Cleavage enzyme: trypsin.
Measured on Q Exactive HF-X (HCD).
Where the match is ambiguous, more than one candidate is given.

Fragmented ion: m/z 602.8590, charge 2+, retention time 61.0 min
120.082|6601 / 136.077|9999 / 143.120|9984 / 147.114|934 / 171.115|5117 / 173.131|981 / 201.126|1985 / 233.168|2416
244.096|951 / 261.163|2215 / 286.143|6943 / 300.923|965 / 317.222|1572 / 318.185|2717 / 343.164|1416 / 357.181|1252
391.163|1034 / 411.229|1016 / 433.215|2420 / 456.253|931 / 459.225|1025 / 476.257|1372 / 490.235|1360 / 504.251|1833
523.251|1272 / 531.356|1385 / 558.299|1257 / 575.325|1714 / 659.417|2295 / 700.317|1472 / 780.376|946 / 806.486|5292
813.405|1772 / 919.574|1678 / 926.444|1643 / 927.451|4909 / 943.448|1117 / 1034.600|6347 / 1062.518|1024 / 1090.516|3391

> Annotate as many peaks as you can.
y1 = 147.114, y3 = 317.222, y5 = 531.356, y6 = 659.417, y7 = 806.486, y8 = 919.574, y9 = 1034.600, b2 = 171.115, b3 = 286.143, a2 = 143.120, internal LF-CO = 233.168, internal LF = 261.163, internal DLFQ = 504.251, imm. F = 120.082

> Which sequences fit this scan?
AVDLFQTLGLK (prob. 99%)

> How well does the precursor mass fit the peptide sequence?
m/z (calc) = 602.8504; error = +14.2 ppm.